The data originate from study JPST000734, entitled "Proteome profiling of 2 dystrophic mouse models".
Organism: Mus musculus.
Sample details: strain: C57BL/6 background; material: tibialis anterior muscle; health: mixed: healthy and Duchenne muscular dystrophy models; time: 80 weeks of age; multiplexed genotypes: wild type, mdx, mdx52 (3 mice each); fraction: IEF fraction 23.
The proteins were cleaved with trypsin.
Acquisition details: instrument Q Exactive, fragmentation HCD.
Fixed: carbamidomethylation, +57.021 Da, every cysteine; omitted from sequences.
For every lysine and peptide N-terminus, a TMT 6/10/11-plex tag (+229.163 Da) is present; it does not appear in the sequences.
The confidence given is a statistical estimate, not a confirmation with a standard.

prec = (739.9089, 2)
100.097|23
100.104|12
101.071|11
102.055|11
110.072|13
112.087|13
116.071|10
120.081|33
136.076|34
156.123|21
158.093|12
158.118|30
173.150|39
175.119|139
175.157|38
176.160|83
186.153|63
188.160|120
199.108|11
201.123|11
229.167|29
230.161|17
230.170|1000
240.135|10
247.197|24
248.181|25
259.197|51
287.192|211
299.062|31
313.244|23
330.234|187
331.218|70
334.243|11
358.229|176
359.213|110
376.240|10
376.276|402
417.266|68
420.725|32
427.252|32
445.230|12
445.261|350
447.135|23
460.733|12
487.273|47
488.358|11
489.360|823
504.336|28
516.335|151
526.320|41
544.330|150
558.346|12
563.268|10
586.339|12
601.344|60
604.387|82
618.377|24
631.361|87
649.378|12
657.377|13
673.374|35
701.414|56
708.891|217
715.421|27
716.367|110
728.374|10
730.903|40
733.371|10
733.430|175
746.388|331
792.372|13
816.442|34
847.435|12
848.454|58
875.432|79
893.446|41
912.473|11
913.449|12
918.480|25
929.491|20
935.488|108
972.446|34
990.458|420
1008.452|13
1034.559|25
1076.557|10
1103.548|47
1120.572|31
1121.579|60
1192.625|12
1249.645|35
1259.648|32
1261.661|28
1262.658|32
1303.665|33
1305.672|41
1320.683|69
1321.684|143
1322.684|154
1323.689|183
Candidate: GASVSDEDLK, 0.99
Formula: C57[13C]8H109N13[15N]2O23
Precursor error: +0.2 ppm
Backbone bonds with an ion: 9 of 9
Source protein: MICOS complex subunit Mic19 (Chchd3, Q9CRB9)
Order not fixed by the main ion series: none
Assignments:
y1+	376.276
y2+	489.360
y3+	604.387
y4+	733.430
y5+	848.454
y6+	935.488
y7+	1034.559
y8+	1121.579
y9+	1192.625
b1+	287.192
b2+	358.229
b3+	445.261
b4+	544.330
b5+	631.361
b6+	746.388
b7+	875.432
b8+	990.458
b9+	1103.548
y4-H2O+	715.421
b3-H2O+	427.252
b4-H2O+	526.320
b6-H2O+	728.374
b8-H2O+	972.446
a1+	259.197
a2+	330.234
a3+	417.266
a4+	516.335
a7+	847.435
parent-H2O++	730.903
SDED internal	447.135
immonium E	102.055
whole tag	230.170